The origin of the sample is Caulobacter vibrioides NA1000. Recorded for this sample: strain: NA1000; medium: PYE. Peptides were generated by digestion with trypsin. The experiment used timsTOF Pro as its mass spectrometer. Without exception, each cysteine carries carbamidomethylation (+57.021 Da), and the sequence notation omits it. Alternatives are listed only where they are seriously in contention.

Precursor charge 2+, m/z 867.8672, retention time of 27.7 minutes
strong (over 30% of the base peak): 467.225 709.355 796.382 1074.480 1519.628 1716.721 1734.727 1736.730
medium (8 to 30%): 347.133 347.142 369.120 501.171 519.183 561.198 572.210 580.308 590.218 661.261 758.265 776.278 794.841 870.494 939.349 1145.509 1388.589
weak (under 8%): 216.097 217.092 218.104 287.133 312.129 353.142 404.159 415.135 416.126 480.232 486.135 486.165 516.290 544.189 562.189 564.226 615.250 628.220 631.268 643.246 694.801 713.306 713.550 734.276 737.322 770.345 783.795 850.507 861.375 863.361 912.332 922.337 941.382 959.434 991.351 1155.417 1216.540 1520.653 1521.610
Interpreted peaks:
mz,ion
467.225,y3 +RYE
580.308,y4 +I
709.355,y5 +E
796.382,y6 +S
959.434,y7 +Y
480.232,y7^2+
1074.480,y8 +D
1145.509,y9 +A
1216.540,y10 +A
1388.589,y12 +GD
694.801,y12^2+
1519.628,y13 +M
216.097,b2 +SQ
347.142,b3 +M
404.159,b4 +G
519.183,b5 +D
590.218,b6 +A
661.261,b7 +A
776.278,b8 +D
939.349,b9 +Y
1155.417,b11 +SE
501.171,b5-18
572.210,b6-18
643.246,b7-18
758.265,b8-18
922.337,b9-17
1734.727,precursor
Rank 1: SQMGDAADYSEIRYE, probability 0.99
Theoretical neutral mass: 1733.7203 Da | Precursor error: -0.2 ppm | Bonds covered: 11 of 14 | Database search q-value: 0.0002 | Protein's organism: Caulobacter vibrioides | Specificity: one end was not made by the enzyme